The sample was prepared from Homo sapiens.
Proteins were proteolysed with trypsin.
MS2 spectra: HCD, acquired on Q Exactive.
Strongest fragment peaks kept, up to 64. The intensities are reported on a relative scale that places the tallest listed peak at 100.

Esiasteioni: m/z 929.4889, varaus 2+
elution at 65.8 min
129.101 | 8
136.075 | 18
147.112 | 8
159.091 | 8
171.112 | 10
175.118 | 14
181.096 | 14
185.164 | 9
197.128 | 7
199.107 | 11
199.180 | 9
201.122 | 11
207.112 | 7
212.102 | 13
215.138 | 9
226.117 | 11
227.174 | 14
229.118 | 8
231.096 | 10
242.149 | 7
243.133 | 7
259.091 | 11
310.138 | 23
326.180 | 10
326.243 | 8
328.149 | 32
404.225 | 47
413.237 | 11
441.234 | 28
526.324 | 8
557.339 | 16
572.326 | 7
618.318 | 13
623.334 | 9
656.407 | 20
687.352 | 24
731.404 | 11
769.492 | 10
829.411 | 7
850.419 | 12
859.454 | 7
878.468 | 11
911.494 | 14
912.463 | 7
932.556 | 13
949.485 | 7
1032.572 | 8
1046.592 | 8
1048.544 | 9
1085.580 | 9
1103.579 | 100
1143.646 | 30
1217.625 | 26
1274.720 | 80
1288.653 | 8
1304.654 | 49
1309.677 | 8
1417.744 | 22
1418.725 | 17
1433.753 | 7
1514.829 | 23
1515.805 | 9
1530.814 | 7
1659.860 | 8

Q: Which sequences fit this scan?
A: PTELLSNPQFIVDGATR
Match probability: 0.99

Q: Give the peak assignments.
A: 1103.579 -> y10 | 1304.654 -> y12 | 404.225 -> y4 | 328.149 -> b3 | 441.234 -> b4 | 1217.625 -> y11 | 310.138 -> b3-H2O | 1417.744 -> y13 | 181.096 -> b2-H2O | 175.118 -> y1 | 227.174 -> LL internal | 618.318 -> y6 | 212.102 -> NP internal | 199.107 -> b2 | 201.122 -> LS internal | 413.237 -> a4 | 878.468 -> y8 | 226.117 -> PQ internal | 731.404 -> y7 | 171.112 -> a2 | 231.096 -> TE internal | 623.334 -> b6-H2O | 1085.580 -> y10-H2O | 215.138 -> EL-CO internal | 199.180 -> LL-CO internal | 1659.860 -> y15 | 1530.814 -> y14 | 243.133 -> EL internal

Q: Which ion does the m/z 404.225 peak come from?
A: The signal at m/z 404.225 is annotated y4: the last 4 residues (GATR), charge 1+.

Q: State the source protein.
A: Calpain-1 catalytic subunit (CAPN1, P07384), residues 88 to 104.

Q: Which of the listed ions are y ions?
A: y1, y4, y6, y7, y8, y10, y11, y12, y13, y14 and y15.